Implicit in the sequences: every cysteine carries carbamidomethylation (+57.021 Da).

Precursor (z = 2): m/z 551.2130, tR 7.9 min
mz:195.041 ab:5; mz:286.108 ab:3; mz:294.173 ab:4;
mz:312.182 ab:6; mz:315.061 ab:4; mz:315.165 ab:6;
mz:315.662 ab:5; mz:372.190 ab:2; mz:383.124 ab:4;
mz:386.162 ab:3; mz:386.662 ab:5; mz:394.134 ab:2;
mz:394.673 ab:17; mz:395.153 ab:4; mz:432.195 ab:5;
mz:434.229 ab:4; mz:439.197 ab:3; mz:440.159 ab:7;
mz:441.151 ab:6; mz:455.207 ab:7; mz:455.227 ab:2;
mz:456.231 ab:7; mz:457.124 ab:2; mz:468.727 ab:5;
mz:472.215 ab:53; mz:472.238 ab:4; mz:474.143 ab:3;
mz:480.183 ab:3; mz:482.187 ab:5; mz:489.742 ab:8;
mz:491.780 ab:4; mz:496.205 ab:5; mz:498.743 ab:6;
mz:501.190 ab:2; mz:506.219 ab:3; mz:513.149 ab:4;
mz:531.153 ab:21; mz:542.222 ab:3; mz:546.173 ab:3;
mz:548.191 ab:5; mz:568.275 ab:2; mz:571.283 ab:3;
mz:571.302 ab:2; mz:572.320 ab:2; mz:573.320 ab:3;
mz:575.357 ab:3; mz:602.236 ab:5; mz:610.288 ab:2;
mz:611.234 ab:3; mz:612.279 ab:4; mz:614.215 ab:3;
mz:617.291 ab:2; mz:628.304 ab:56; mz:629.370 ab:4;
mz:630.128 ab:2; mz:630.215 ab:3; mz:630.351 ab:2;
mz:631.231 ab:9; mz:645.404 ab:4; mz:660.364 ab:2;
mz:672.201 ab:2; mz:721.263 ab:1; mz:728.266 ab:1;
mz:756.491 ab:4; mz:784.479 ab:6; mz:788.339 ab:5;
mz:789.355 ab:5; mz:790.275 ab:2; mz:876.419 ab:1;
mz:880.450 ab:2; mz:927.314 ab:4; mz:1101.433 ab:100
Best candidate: [Gln->pyro-Glu]-QDSCGVCHR (confidence 99%)
Modified residues: cyclisation to pyroglutamate on the N-terminus; Formula: C41H64N16O16S2; Share of listed intensity explained: 57%; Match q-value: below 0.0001; Precursor neutral mass: 1100.411 Da; Order not fixed by the main ion series: Q1-S3
Ions assigned:
312.18 → y2
472.22 → y3
571.28 → y4
628.30 → y5
788.34 → y6
394.67 → y6^2
531.15 → b5
630.22 → b6
927.31 → b8
386.16 → y6-NH3^2
513.15 → b5-H2O
286.11 → a3
542.22 → precursor-H2O^2
1101.43 → precursor

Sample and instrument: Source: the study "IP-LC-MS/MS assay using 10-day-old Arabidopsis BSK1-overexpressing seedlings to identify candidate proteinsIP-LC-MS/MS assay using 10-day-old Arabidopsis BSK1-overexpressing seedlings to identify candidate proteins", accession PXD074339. The specimen is from Arabidopsis thaliana. Recorded for this sample: material: seedlings; time: 10 days; extract: anti-GFP immunoprecipitation. The digestion used trypsin. Mass spectrometer timsTOF Pro, fragmentation CID.